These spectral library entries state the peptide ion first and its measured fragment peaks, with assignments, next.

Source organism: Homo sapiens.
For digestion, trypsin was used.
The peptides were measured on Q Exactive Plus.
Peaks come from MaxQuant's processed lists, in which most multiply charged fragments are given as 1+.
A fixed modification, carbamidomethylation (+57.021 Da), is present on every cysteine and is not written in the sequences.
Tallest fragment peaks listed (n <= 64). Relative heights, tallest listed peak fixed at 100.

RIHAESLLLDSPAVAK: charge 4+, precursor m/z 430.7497
120.081 1
129.102 7 y(1)-H2O+
130.086 4 y(1)-NH3+
141.102 2 int. PA-CO
147.113 7 y(1)+
157.097 2
169.097 7 int. PA
171.113 2 int. AV
173.129 1
175.072 3 int. DS-CO
175.119 1
199.181 2 int. LL-CO
200.140 1 y(2)-H2O+
201.123 3 y(2)-NH3+
203.065 3 int. DS
208.953 41
210.950 22
218.150 11 y(2)+
227.175 2 int. LL
229.118 4 int. LD
243.158 21 y(5)++
256.129 3 int. SPA
268.165 7 int. PAV
317.218 8 y(3)+
318.922 10
320.919 21
338.680 21 b(6)-H2O++
339.175 6 b(6)-NH3++
342.017 1
342.202 2 int. LLD
353.148 1
359.028 4
360.026 20
371.155 5 int. DSPA
388.255 15 y(4)+
407.250 3 b(3)+
415.037 1
422.730 1
452.212 2
470.224 2
478.287 2 b(4)+
485.308 34 y(5)+
516.295 4
572.340 23 y(6)+
607.330 13 b(5)+
669.355 9 y(7)-H2O+
676.348 11 b(6)-H2O+
687.367 30 y(7)+
694.362 65 b(6)+
761.443 9
779.450 37 a(7)+
782.441 2 y(15)++
789.436 45 b(7)-H2O+
800.451 4 y(8)+
807.447 100 b(7)+
861.167 7
892.536 9 a(8)+
920.531 46 b(8)+
1033.612 5 b(9)+
1148.640 13 b(10)+
1189.662 1
1217.659 2 b(11)-H2O+
1288.713 3
2033.080 2
How sure: almost certain

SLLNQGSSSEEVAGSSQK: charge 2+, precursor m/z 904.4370
158.779 2
158.790 7
169.714 2
173.129 11 a(2)+
175.119 2
201.123 22 b(2)+
203.342 2
228.134 11 int. LN
243.109 4 int. NQ
263.730 2
314.208 8 b(3)+
323.795 2
356.191 2 int. LNQ
362.205 6 y(3)+
409.766 4
409.813 3
428.252 6 b(4)+
445.277 2
449.236 5 y(4)+
453.004 2
469.315 2
506.255 17 y(5)+
535.228 2
539.286 2 b(5)-NH3+
556.308 5 b(5)+
577.291 30 y(6)+
635.140 4
680.862 2
690.818 2 y(14)++
747.835 4 y(15)++
804.378 18 y(16)++
804.867 3
843.515 2
895.929 5 precursor-NH3++
920.894 2
934.444 4 y(9)+
976.432 3
1021.463 10 y(10)+
1044.337 3
1108.494 19 y(11)+
1195.529 15 y(12)+
1233.511 2
1252.568 68 y(13)+
1380.605 12 y(14)+
1494.639 6 y(15)+
1495.673 6
1750.314 3
1808.698 100
How sure: almost certain

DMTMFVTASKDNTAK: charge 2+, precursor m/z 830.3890
111.785 11
122.048 11
129.102 15 y(1)-H2O+
147.112 12 y(1)+
148.289 10
158.535 10
158.594 45
215.874 25
219.078 19 a(2)+
223.019 55
231.371 11
348.121 49 b(3)+
403.623 12
409.344 17
461.152 22 b(4)-H2O+
520.043 12
556.090 12
634.356 42
657.327 13
707.860 14
772.868 14 y(14)++
821.382 29 precursor-H2O++
821.868 33 precursor-NH3++
834.427 21 y(8)+
935.468 100 y(9)+
1034.542 90 y(10)+
1052.266 14
1181.605 83 y(11)+
1324.689 14
How sure: almost certain

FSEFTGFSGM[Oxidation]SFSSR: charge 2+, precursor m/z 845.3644
102.055 4 immonium E
104.070 3
105.605 3
120.081 46 immonium F
147.113 6
158.841 3
158.854 5
159.092 8
175.119 6 y(1)+
199.071 3
207.112 7 a(2)+
217.097 21 b(2)-H2O+
229.100 4
231.112 4
235.107 18 b(2)+
244.164 3
258.121 3
262.151 8 y(2)+
277.117 4 int. EF
346.140 48 b(3)-H2O+
349.183 16 y(3)+
364.149 29 b(3)+
390.137 3
409.912 8
422.763 3
429.175 4 y(8)-NH3++
447.189 5
452.186 4
511.214 6 b(4)+
540.818 4
583.280 5 y(5)+
588.301 10
612.271 3 b(5)+
635.345 6
635.450 3
663.793 16 y(12)++
669.295 5 b(6)+
787.334 25 y(7)+
788.351 4
810.376 8 y(8)-CH4SO+
874.370 57 y(8)+
957.439 4 y(9)-CH4SO+
1002.532 8
1014.450 30
1021.426 21 y(9)+
1052.070 4
1078.462 100 y(10)+
1080.443 4
1115.497 18
1116.518 9
1175.584 64
1179.516 43 y(11)+
1180.500 21
1246.612 7
1262.536 9
1326.569 17 y(12)+
How sure: almost certain